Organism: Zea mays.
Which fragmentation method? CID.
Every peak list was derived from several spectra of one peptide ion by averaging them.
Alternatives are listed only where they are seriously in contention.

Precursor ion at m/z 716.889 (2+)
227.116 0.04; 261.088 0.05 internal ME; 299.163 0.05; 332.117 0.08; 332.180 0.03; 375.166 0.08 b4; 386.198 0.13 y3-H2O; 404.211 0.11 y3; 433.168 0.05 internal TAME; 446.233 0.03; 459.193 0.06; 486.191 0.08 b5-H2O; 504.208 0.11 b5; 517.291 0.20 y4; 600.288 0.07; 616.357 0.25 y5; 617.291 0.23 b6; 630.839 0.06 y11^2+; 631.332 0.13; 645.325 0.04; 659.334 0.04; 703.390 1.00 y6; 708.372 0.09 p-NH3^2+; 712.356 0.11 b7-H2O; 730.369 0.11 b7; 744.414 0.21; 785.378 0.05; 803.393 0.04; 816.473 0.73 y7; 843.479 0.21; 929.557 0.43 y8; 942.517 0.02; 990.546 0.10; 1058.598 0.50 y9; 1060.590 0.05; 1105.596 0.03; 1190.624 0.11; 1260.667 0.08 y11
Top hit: ATAMELISVLEQK
Match confidence: almost certain
Also possible: none in contention
Molecular formula: C62H109N15O21S
Matched intensity: 76%
From protein: Lon protease homolog 2, peroxisomal (LON1, P93647)
Taxon: Zea mays
Residues whose order the peaks leave open: A1-T2, A3-M4, E11-K13